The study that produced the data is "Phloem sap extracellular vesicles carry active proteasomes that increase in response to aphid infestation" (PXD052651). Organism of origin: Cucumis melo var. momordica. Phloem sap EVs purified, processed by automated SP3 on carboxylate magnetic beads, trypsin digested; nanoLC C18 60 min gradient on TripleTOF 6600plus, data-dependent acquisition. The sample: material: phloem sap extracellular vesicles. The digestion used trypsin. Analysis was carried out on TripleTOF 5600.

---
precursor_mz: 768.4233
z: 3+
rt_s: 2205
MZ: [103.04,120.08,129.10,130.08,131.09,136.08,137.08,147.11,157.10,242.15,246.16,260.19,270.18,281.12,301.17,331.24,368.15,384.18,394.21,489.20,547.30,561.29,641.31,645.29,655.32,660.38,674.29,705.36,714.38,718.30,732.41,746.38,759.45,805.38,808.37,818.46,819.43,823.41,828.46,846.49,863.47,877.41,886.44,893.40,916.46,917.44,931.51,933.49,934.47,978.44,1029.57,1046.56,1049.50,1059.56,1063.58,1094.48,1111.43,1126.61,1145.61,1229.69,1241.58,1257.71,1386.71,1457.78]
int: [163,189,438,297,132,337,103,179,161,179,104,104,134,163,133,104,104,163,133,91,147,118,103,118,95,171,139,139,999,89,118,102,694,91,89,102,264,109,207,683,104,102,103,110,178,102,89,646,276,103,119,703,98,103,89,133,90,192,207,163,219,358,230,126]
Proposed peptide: YRQVIVSPNSLINSC(+57.02)LQAIK, high
Mods: carbamidomethylation on C15
Formula: C101H171N29O30S
Calculated mass: 2302.2467 Da
Precursor mass error: +0.6 ppm
Intensity explained: 46%
Bond coverage: 11 of 19
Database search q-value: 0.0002
Source protein: Protein SIEVE ELEMENT OCCLUSION B-like (E5676_scaffold216G001780, A0A5A7UNM6)
Organism: Cucumis melo
Annotated peaks: [(1046.56, "y9"), (759.45, "b6"), (846.49, "b7"), (933.49, "y8"), (129.10, "y1-H2O"), (1257.71, "b11"), (136.08, "imm. Y"), (819.43, "y7"), (828.46, "b7-H2O"), (1126.61, "b10-H2O"), (147.11, "y1"), (242.15, "int(LQ)"), (916.46, "y8-NH3"), (660.38, "b5"), (547.30, "b4"), (1457.78, "y13"), (732.41, "y6"), (260.19, "y2"), (331.24, "y3")]